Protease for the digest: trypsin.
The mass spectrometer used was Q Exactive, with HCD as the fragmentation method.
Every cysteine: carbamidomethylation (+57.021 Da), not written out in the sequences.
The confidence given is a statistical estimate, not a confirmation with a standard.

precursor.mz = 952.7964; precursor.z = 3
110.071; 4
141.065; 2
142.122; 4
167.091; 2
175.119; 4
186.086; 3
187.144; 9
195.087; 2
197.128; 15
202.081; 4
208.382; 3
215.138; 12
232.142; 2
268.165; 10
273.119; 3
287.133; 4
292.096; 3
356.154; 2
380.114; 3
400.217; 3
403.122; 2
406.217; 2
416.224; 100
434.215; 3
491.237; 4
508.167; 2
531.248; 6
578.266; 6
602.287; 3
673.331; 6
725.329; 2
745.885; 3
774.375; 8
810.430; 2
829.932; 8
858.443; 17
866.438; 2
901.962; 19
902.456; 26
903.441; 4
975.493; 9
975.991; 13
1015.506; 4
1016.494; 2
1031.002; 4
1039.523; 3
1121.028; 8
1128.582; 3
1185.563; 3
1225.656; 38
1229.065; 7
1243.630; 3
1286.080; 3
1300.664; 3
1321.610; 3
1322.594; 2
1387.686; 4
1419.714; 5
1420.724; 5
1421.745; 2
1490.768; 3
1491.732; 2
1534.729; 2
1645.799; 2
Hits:
1) ITANSEM[Dioxidation]QFSGPAAGHPLLQTAADPSGR: 0.90
Modified residues: dioxidation on M7
Chemical formula: C120H190N36O43S
Precursor mass error: +5.8 ppm
Share of listed intensity explained: 87%
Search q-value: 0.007
Order taken from the database: I1-T2, P12-A13, G15-H16, L19-Q20, P25-S26
Interpreted peaks: 110.071 (imm H); 167.091 (int(GH-CO)); 175.119 (y1); 186.086 (int(AN)); 187.144 (a2); 195.087 (int(GH)); 197.128 (b2-H2O); 202.081 (int(NS)); 215.138 (b2); 232.142 (y2); 268.165 (b3-H2O); 273.119 (int(ANS)); 287.133 (int(TAN)); 292.096 (int(M[Dioxidation]Q)); 380.114 (int(SEM[Dioxidation])); 400.217 (b4); 416.224 (y4); 434.215 (int(PAAGH)); 508.167 (int(SEM[Dioxidation]Q)); 531.248 (y5); 602.287 (y6); 673.331 (y7); 745.885 (y15++); 774.375 (y8); 829.932 (y17++); 858.443 (y18++); 901.962 (y19++); 902.456 (y19++ 13C); 975.493 (y20++); 975.991 (y20++ 13C); 1015.506 (y10); 1031.002 (y21-NH3++); 1039.523 (y21++); 1121.028 (y22++); 1128.582 (y11); 1185.563 (y23++); 1225.656 (y12); 1229.065 (y24++); 1286.080 (y25++); 1321.610 (y26++); 1419.714 (y14); 1420.724 (y14 13C); 1490.768 (y15)